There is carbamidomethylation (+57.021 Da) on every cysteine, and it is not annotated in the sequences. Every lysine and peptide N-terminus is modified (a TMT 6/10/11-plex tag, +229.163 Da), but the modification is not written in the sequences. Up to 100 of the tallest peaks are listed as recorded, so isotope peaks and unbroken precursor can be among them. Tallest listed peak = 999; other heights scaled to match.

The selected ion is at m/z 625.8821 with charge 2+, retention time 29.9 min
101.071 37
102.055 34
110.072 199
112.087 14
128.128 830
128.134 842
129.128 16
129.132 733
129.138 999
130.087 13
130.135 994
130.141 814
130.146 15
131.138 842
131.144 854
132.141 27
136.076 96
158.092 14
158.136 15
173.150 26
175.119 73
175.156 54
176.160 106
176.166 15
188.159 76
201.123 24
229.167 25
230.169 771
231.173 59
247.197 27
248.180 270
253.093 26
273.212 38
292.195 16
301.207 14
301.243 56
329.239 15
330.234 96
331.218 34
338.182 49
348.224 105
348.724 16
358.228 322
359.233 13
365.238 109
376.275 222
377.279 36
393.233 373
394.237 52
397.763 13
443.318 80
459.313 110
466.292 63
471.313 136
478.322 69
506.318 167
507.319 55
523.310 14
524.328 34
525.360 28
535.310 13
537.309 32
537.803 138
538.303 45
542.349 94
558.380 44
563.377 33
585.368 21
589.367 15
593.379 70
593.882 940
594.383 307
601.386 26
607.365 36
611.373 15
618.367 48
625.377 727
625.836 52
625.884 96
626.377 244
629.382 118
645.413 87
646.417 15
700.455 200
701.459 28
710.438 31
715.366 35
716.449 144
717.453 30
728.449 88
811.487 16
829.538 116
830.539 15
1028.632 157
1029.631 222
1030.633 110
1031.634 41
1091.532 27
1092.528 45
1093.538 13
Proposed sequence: QIASVM[+15.9949]K
Confidence in the match: 0.98
Cleavages seen: 6 of 6; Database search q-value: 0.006; Precursor neutral mass: 1249.750 Da; Order not shown by the fragments: none
Annotation: 376.275 is y1, 523.310 is y2, 358.228 is b1, 471.313 is b2, 542.349 is b3, 629.382 is b4, 728.449 is b5, 459.313 is y2-CH4SO, 558.380 is y3-CH4SO, 645.413 is y4-CH4SO, 716.449 is y5-CH4SO, 829.538 is y6-CH4SO, 611.373 is b4-H2O, 710.438 is b5-H2O, 811.487 is b6-CH4SO, 330.234 is a1, 443.318 is a2, 601.386 is a4, 700.455 is a5, 593.882 is parent-CH4SO 2+, 625.884 is parent 2+, 101.071 is immonium Q, 230.169 is cleaved tag, 128.128 is reporter, 128.134 is reporter, 129.128 is reporter, 129.132 is reporter, 129.138 is reporter, 130.135 is reporter, 130.141 is reporter, 130.146 is reporter, 131.138 is reporter, 131.144 is reporter, 132.141 is reporter isotope, 231.173 is cleaved tag isotope, 359.233 is b1 isotope, 377.279 is y1 isotope, 594.383 is parent-CH4SO 2+ isotope, 646.417 is y4-CH4SO isotope, 701.459 is a5 isotope, 717.453 is y5-CH4SO isotope, 830.539 is y6-CH4SO isotope

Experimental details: Sample from Homo sapiens. Sample conditions: strain: A549; material: cells; time: 3 days after transfection; medium: DMEM with 10% fetal calf serum; mixed conditions: siControl and siKMT9alpha knock-down, 4 replicates each. The digesting enzyme was trypsin. Instrument: Q Exactive, HCD.